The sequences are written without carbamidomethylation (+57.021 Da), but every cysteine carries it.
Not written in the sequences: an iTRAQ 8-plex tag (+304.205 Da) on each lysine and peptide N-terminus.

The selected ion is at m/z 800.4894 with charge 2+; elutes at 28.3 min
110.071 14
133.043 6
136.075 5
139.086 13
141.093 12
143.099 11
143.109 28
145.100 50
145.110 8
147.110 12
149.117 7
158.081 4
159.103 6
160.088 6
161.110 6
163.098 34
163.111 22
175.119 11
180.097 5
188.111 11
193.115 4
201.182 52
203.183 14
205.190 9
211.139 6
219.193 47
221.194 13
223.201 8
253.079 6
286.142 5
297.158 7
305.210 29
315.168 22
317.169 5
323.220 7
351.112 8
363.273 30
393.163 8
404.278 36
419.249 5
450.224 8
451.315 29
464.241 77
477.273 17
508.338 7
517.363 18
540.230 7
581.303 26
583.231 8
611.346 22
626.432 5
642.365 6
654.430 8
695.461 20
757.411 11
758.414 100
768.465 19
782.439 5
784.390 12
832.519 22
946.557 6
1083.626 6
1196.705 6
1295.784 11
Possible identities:
- VLHNPNLGK 0.99
PTMs: only the fixed ones
Elemental formula: C58[13C]14H122N20[15N]2O18
Calculated mass: 1598.9718 Da
Protein match: EF-hand domain-containing protein (C7M84_017785, A0A423SJ38)
Residues: 17-25
Protein's organism: Penaeus vannamei
Neutral mass: 1598.964 Da
Order not fixed by the main ion series: P5-L7
Fragment ions:
110.071  immonium H
305.210  tag ion
404.278  b1
451.315  y1
508.338  y2
517.363  b2
626.432  a3
654.430  b3
768.465  b4
832.519  y5
946.557  y6
1083.626  y7
1196.705  y8

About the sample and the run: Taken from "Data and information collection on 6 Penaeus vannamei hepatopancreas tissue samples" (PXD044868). Organism(s): Penaeus vannamei. Sample conditions: material: hepatopancreas; treatment: white spot syndrome virus infection; time: 12 h post infection. Protein cleavage by trypsin. The spectra were recorded on Q Exactive HF.